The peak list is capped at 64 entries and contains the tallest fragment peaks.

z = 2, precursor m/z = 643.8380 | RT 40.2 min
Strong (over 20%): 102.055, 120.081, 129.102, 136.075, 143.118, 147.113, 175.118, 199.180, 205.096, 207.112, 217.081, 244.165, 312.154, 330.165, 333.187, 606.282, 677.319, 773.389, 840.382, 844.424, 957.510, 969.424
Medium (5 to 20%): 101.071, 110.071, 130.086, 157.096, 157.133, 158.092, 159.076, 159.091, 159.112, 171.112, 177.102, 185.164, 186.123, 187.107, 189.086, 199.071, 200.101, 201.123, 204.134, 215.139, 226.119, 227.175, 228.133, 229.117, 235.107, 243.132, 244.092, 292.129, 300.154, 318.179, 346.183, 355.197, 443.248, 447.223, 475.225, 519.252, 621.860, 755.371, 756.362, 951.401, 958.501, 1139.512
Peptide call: DTLIAQGIENGR, 0.99
Monoisotopic mass: 1285.6626 Da
Precursor error: -0.9 ppm
Intensity explained: 33%
Backbone bonds with an ion: 7 of 11
Protein: Uncharacterized protein (PHATR_51604, B5Y557)
Protein's organism: Phaeodactylum tricornutum
Observed mass: 1285.661 Da
Marked peaks: y1 (175.118) | y3 (346.183) | y4 (475.225) | y7 (773.389) | y8 (844.424) | y9 (957.510) | b2 (217.081) | b3 (330.165) | b4 (443.248) | y1-17 (158.092) | y7-18 (755.371) | y7-17 (756.362) | b2-18 (199.071) | b3-18 (312.154) | a2 (189.086) | internal GIE (300.154) | imm. Q (101.071) | imm. E (102.055)
Likely also present: FGLEYASADGTR (2+), giving b2 (205.096) | b3 (318.179) | y3 (333.187) | b4 (447.223) | y5 (519.252) | y6 (606.282) | y7 (677.319) | y8 (840.382) | y9 (969.424)

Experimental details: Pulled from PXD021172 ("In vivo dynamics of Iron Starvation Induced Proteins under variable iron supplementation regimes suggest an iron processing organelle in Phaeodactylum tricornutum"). Sampled organism(s): Phaeodactylum tricornutum. Experimental condition: material: cells. Proteins were subjected to digestion with trypsin. The mass spectrometer was Q Exactive Plus.